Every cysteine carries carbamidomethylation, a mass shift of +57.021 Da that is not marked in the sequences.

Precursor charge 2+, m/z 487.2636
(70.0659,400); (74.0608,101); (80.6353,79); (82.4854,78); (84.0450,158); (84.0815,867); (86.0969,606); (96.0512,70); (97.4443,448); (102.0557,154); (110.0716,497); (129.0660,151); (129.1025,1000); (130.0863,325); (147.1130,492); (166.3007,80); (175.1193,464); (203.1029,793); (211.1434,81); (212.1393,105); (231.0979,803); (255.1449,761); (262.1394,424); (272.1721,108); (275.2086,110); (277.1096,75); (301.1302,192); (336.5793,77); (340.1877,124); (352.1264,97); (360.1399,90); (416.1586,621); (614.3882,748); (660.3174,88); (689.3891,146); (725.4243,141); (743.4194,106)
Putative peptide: TEEPIEKK, 98%
PTMs: none; Calculated mass: 972.5128 Da; Mass error: -0.1 ppm; Explained intensity: 60%; Bond coverage: 4 of 7; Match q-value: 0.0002; Taxon: Mus musculus; Measured neutral mass: 972.513 Da; Residues whose order the peaks leave open: T1-E2, P4-E6
Assigned peaks: 147.1130 [y1], 275.2086 [y2], 614.3882 [y5], 231.0979 [b2], 360.1399 [b3], 129.1025 [y1-H2O], 130.0863 [y1-NH3], 725.4243 [y6-H2O], 74.0608 [a1], 203.1029 [a2], 211.1434 [internal-PI], 340.1877 [internal-EPI], 70.0659 [P immonium], 84.0450 [E-H2O immonium], 84.0815 [K-NH3 immonium], 86.0969 [L/I immonium], 102.0557 [E immonium]

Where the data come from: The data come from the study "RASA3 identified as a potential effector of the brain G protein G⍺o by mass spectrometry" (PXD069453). Taxon: Mus musculus. Recorded for this sample: material: whole brain lysate immunoprecipitate; treatment: control IgG IP; extract: gel plug in-gel tryptic digest. Proteins were subjected to digestion with trypsin. Run on Q Exactive Plus, fragmented with HCD.